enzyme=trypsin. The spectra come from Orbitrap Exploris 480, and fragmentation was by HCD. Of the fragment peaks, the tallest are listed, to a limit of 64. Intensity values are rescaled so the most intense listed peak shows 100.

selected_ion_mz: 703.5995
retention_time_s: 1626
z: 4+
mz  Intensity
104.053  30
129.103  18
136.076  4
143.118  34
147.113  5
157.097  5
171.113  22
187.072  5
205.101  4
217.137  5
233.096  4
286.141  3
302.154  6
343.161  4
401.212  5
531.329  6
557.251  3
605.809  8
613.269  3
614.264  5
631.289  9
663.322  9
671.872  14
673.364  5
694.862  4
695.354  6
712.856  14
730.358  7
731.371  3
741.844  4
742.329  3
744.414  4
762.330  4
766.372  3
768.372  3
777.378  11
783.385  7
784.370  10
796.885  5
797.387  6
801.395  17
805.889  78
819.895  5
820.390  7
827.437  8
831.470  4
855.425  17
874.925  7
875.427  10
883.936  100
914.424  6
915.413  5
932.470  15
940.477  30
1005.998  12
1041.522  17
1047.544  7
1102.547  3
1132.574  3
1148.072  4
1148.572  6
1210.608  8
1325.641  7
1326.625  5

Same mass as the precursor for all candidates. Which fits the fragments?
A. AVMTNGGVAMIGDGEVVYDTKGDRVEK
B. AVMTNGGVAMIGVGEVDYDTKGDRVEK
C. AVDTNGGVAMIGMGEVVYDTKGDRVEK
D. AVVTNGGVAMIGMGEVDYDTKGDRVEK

B, that is, AVMTNGGVAMIGVGEVDYDTKGDRVEK.

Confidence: 99%
Matched peaks: immonium M = 104.053 | y1-H2O = 129.103 | immonium Y = 136.076 | a2 = 143.118 | y1 = 147.113 | GV internal = 157.097 | b2 = 171.113 | GE internal = 187.072 | MT-CO internal = 205.101 | MT internal = 233.096 | VGE internal = 286.141 | b3 = 302.154 | GVGE internal = 343.161 | y4 = 531.329 | y10^2 = 605.809 | b7-NH3 = 614.264 | b7 = 631.289 | y11^2 = 663.322 | y12^2 = 712.856 | b8 = 730.358 | y13-H2O^2 = 768.372 | y13^2 = 777.378 | b9-H2O = 783.385 | b9-NH3 = 784.370 | y14-H2O^2 = 796.885 | y14-H2O^2+i = 797.387 | b9 = 801.395 | y14^2 = 805.889 | y7 = 831.470 | y15^2 = 855.425 | y16-H2O^2 = 874.925 | y16-NH3^2 = 875.427 | y16^2 = 883.936 | b10-H2O = 914.424 | b10-NH3 = 915.413 | y17^2 = 940.477 | y18^2 = 1005.998 | y19^2 = 1041.522 | y9 = 1047.544 | b12 = 1102.547 | y22^2 = 1148.072 | y22^2+i = 1148.572 | y10 = 1210.608 | y11 = 1325.641